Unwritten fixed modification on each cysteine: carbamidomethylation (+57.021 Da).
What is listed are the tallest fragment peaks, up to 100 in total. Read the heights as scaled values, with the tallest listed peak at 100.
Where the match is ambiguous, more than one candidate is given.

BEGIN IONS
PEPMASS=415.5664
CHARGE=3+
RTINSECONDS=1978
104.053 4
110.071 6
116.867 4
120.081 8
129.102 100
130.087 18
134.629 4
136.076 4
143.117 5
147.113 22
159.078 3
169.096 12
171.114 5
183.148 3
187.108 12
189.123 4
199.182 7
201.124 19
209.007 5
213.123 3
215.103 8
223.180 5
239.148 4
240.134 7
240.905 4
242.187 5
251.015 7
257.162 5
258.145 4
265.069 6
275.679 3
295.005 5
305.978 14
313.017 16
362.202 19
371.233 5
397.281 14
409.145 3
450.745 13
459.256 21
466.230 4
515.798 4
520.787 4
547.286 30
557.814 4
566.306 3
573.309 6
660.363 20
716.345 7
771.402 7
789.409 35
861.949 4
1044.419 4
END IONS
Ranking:
1. VDLKELGQSQK	0.99
PTMs: none; Monoisotopic mass: 1243.6772 Da; Mass error: +0.1 ppm; Intensity explained: 62%; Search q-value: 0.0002; Protein: Na(+)/H(+) exchange regulatory cofactor NHE-RF3 (PDZK1, Q5T2W1); Organism: Homo sapiens; Order not fixed by the main ion series: G7-Q8, S9-Q10
Identified fragments:
129.102  y1-H2O
130.087  y1-NH3
143.117  int LG-CO
147.113  y1
171.114  int LG
187.108  a2
215.103  b2
242.187  int LK
257.162  y2-H2O
258.145  y2-NH3
362.202  y3
450.745  y8-NH3(2+)
459.256  y8(2+)
515.798  y9(2+)
547.286  y5
573.309  y10(2+)
660.363  y6
771.402  y7-H2O
789.409  y7

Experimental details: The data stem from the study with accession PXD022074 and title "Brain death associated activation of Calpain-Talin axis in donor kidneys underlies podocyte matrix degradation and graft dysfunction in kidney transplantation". Sample origin: Homo sapiens. The sample: run type: fraction series; material: kidney cortex biopsy, pooled; fraction: gel slice 11. Protein cleavage by trypsin. These spectra were measured on Q Exactive HF.